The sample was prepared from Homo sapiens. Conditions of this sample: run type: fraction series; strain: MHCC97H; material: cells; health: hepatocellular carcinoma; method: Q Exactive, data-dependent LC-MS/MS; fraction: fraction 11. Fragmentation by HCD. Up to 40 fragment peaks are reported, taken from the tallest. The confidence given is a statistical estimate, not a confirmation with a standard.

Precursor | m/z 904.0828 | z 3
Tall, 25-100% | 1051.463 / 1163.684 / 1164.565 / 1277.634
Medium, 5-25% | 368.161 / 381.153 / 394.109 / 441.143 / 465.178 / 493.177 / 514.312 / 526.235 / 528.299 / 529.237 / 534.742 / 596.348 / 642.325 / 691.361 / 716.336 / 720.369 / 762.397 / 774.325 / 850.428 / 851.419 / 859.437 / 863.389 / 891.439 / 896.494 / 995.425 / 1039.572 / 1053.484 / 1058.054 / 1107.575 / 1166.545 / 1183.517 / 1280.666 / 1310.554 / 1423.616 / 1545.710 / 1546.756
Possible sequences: {"[+42.0106]-MVHNGIEYGDM[+15.9949]QLIC[+57.0215]EAYHLMK": "50%", "[+42.0106]-M[+15.9949]VHNGIEYGDMQLIC[+57.0215]EAYHLMK": "35%"}
From protein: 6-phosphogluconate dehydrogenase, decarboxylating (PGD, P52209)
Taxon: Homo sapiens
Precursor neutral mass: 2709.227 Da
Matched peaks for the leading candidate: 526.24 is y8++, 528.30 is y4, 691.36 is y5, 762.40 is y6, 891.44 is y7, 1051.46 is y8, 1164.57 is y9, 1277.63 is y10